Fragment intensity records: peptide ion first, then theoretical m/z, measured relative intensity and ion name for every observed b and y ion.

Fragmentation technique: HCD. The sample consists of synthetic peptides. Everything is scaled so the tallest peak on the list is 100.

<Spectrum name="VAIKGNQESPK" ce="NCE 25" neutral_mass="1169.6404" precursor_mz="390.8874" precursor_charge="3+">
<mz>536.29 444.23 500.77 759.36 171.11 887.46 244.17 331.20 460.24 147.11 588.30 702.34</mz>
<intensity>100 52 52 28 12 10 9 7 4 2 2 2</intensity>
<ion>"y10++" "y8++" "y9++" "y7" "b2" "y8" "y2" "y3" "y4" "y1" "y5" "y6"</ion>
</Spectrum>

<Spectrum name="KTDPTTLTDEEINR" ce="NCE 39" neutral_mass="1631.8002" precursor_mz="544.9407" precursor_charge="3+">
<mz>660.33 531.29 775.36 402.25 876.41 175.12 345.18 644.33 289.16 757.41 543.28 230.15 973.48 989.49 442.23 173.09 1090.54 1102.53 429.73</mz>
<intensity>100 84 83 79 68 65 58 54 49 15 14 6 6 6 3 2 2 2 1</intensity>
<ion>"y5" "y4" "y6" "y3" "y7" "y1" "b3" "b6" "y2" "b7" "b5" "b2" "b9" "y8" "b4" "b3++" "y9" "b10" "b8++"</ion>
</Spectrum>

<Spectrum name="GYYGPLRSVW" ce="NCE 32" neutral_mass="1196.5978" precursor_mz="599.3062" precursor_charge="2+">
<mz>814.46 757.44 977.52 205.10 379.22 221.09 993.52 547.30 894.45 660.38 384.16 441.18 489.26 807.41 304.17 407.73</mz>
<intensity>100 52 42 22 19 18 15 8 8 5 4 3 3 3 2 2</intensity>
<ion>"y7" "y6" "y8" "y1" "y6++" "b2" "b9" "y4" "b8" "y5" "b3" "b4" "y8++" "b7" "y2" "y7++"</ion>
</Spectrum>

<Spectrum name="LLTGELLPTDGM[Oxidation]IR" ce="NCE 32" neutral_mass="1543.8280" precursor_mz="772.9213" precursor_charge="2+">
<mz>805.39 918.47 514.29 227.18 627.37 492.26 1031.56 1318.67 1217.62 328.22 175.12 403.20 1160.60 385.24 607.29 708.33 740.46 459.74</mz>
<intensity>100 22 20 16 13 12 12 7 6 5 4 4 3 2 2 2 2 1</intensity>
<ion>"y7" "y8" "b5" "b2" "b6" "y4" "y9" "y12" "y11" "b3" "y1" "y7++" "y10" "b4" "y5" "y6" "b7" "y8++"</ion>
</Spectrum>

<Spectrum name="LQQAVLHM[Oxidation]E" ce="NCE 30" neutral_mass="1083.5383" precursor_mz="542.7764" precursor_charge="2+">
<mz>242.15 843.40 432.15 545.24 715.34 644.31 295.10 370.21 441.25 486.23 540.31 971.46 148.06</mz>
<intensity>100 53 47 44 40 25 17 17 10 8 4 3 1</intensity>
<ion>"b2" "y7" "y3" "y4" "y6" "y5" "y2" "b3" "b4" "y8++" "b5" "y8" "y1"</ion>
</Spectrum>

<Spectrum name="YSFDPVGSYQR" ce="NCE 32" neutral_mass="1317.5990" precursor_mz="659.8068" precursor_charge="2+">
<mz>806.42 610.29 921.44 251.10 403.71 709.36 1068.51 175.12 1155.54 513.20 553.27 466.24 303.18</mz>
<intensity>100 29 18 17 13 11 9 7 7 6 4 3 2</intensity>
<ion>"y7" "y5" "y8" "b2" "y7++" "y6" "y9" "y1" "y10" "b4" "y4" "y3" "y2"</ion>
</Spectrum>